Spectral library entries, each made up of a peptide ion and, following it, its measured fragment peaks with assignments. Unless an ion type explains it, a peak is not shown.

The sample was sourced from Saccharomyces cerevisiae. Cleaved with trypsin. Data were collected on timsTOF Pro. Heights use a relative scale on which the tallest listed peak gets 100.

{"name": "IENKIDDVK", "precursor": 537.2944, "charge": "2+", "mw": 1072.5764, "peakList": [[243.134,2,"b2"],[246.180,7,"y2"],[344.142,2,"int IDD"],[471.748,4,"y8-H2O++"],[472.237,5,"y8-NH3++"],[476.233,6,"y4"],[485.271,2,"b4"],[589.318,12,"y5"],[598.355,4,"b5"],[713.381,4,"b6"],[717.409,7,"y6"],[828.407,13,"b7"],[831.453,20,"y7"],[942.496,5,"y8-H2O"],[960.502,14,"y8"],[1073.580,100,"prec"]]}
Reliability: high

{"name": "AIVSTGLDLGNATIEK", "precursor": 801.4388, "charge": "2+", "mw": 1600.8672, "peakList": [[284.197,19,"b3"],[371.230,27,"b4"],[454.265,63,"b5-H2O"],[472.272,16,"b5"],[490.288,21,"y4"],[501.305,8,"a6"],[529.298,23,"b6"],[561.324,23,"y5"],[607.824,12,"y12-NH3++"],[616.330,31,"y12++"],[642.376,14,"b7"],[659.841,21,"y13++"],[675.362,12,"y6"],[709.383,37,"y14++"],[715.367,8,"y7-NH3"],[732.388,96,"y7"],[757.406,17,"b8"],[792.435,24,"prec-H2O++"],[845.470,21,"y8"],[870.496,14,"b9"],[960.498,56,"y9"],[1073.584,27,"y10"],[1130.605,43,"y11"],[1318.685,13,"y13"],[1417.758,79,"y14"],[1601.877,100,"prec"]]}
Reliability: high